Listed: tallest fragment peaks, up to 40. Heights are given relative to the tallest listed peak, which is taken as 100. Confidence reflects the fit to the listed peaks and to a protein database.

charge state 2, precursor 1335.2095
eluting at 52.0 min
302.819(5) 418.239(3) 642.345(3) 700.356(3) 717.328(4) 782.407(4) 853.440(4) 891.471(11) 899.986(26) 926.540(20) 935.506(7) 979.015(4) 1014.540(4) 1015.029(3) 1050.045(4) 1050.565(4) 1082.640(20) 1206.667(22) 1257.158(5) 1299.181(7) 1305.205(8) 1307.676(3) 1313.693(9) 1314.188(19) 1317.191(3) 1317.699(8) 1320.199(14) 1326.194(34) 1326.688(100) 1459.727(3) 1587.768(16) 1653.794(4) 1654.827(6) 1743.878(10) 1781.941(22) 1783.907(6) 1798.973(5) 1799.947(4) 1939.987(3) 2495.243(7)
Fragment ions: {"418.24": "y4+", "926.54": "y10+", "1082.64": "y11+ +R", "1798.97": "y17+", "899.99": "y17++", "935.51": "y18++ +A", "979.02": "y19++ +S", "1014.54": "y20++ +A", "1050.05": "y21++ +A", "1206.67": "y24++ +SIL", "642.35": "b7+", "1587.77": "b16+", "1743.88": "b17+ +R", "1781.94": "y17-NH3+", "891.47": "y17-NH3++", "1939.99": "y19-NH3+", "782.41": "b9-H2O+", "853.44": "b10-H2O+", "1326.19": "precursor-H2O++", "1326.69": "precursor-NH3++", "717.33": "internal PPQHQE"}
Best match: GAESILAASAPPQHQERPGAVAIGSVR
Certainty: 90%
Calculated monoisotopic mass: 2668.4045 Da | Precursor mass error: -0.0 ppm | Explained intensity: 73% | Bonds covered: 9 of 26 | Order not fixed by the main ion series: G1-E3, S4-L6, P11-E16, P18-I23, G24-R27

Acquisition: Sample origin: Mus musculus. The sample: strain: NRAS-mutated mouse melanoma cells; material: cultured melanoma cells; medium: HAM F-12 with 10% fetal bovine serum; extract: anti-ARAF immunoprecipitation, on-bead tryptic digest. The protease here was trypsin. Setup: Q Exactive HF-X, HCD.